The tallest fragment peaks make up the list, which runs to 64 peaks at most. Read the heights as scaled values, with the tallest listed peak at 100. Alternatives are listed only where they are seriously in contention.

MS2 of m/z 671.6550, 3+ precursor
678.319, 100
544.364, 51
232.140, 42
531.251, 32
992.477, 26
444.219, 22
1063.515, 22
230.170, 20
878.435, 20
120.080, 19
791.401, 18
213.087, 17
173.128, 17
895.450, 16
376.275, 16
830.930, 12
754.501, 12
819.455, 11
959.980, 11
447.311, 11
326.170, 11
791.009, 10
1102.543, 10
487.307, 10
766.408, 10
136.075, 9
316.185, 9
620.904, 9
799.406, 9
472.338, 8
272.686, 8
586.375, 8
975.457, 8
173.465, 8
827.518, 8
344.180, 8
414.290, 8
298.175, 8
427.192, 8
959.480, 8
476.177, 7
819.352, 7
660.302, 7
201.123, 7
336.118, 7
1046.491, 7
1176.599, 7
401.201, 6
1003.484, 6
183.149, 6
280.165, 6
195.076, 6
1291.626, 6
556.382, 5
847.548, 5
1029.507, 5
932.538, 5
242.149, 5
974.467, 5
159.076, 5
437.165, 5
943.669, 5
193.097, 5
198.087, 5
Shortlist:
#1 (ac)-TSIGTGYDLANSIFSPDGR (very strong, 99%)
PTMs: acetylation on the N-terminus
Formula: C87H133N23O32
Theoretical neutral mass: 2011.9487 Da
Matched intensity: 56%
Cleavages seen: 12 of 18
From protein: Proteasome subunit alpha type (CTHT_0059300, G0SD84)
Position in protein: 2-20
Organism: Chaetomium thermophilum
Observed mass: 2011.943 Da
Residues whose order the peaks leave open: T1-I3, T5-Y7, P16-D17, G18-R19
Fragment assignments: [(120.080, "imm F"), (136.075, "imm Y"), (159.076, "int. GT"), (173.128, "int. SI-CO"), (201.123, "int. SI"), (213.087, "b2-H2O"), (232.140, "y2"), (316.185, "a3"), (326.170, "b3-H2O"), (336.118, "int. GYD"), (344.180, "b3"), (401.201, "b4"), (427.192, "y4-NH3"), (437.165, "int. TGYD"), (444.219, "y4"), (531.251, "y5"), (660.302, "y6-H2O"), (678.319, "y6"), (791.401, "y7"), (819.352, "b8-H2O"), (878.435, "y8"), (974.467, "y9-H2O"), (975.457, "y9-NH3"), (992.477, "y9"), (1046.491, "y10-NH3"), (1063.515, "y10"), (1176.599, "y11"), (1291.626, "y12")]

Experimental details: The origin of the sample is Thermochaetoides thermophila. The sample: strain: CGMCC 3.17990; material: mycelium; medium: CCM medium; time: 3 days growth; temperature: 30, 50 and 55 °C mixed in one TMT set; fraction: 17. The peptides come from proteins digested with trypsin. Spectra were recorded on Q Exactive Plus using HCD fragmentation.